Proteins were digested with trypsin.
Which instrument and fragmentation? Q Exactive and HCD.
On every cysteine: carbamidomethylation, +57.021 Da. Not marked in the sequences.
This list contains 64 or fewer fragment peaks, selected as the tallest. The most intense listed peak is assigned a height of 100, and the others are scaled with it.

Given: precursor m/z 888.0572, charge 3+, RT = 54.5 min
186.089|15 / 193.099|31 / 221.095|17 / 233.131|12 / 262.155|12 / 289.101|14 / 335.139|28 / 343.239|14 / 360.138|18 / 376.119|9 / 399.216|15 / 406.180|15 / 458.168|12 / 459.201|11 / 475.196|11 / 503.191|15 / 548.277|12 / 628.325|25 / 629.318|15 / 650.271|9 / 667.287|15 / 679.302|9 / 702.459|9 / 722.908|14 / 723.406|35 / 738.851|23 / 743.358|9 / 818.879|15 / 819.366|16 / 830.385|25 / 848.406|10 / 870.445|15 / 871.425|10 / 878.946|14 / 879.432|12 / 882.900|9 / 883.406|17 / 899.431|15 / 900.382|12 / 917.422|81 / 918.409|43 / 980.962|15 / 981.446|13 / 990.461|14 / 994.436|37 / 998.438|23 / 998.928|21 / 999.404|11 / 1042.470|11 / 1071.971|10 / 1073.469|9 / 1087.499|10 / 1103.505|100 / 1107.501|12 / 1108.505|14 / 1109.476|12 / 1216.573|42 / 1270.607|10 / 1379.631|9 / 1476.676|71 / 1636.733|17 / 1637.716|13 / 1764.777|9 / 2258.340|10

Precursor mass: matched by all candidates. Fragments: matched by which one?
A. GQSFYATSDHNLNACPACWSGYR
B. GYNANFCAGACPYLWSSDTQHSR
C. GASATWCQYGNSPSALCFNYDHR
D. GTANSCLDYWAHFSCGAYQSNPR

GYNANFCAGACPYLWSSDTQHSR, candidate B. Totals of matched b and y ions: 1 for A, 22 for B, 3 for C and 0 for D.

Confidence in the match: 0.99
Peak assignments:
186.089: NA internal
193.099: a2
221.095: b2
262.155: y2
289.101: CAG internal
335.139: b3
360.138: CAGA internal
399.216: y3
406.180: b4
459.201: y8 2+
503.191: b5-NH3
628.325: y5
650.271: b6-NH3
667.287: b6
738.851: y12 2+
743.358: y6
818.879: y13 2+
830.385: y7
882.900: y15 2+
883.406: y15 2+ isotope
900.382: y8-NH3
917.422: y8
918.409: y16 2+
998.438: y17 2+
1071.971: y18 2+
1103.505: y9
1216.573: y10
1379.631: y11
1476.676: y12
1636.733: y13
1764.777: y15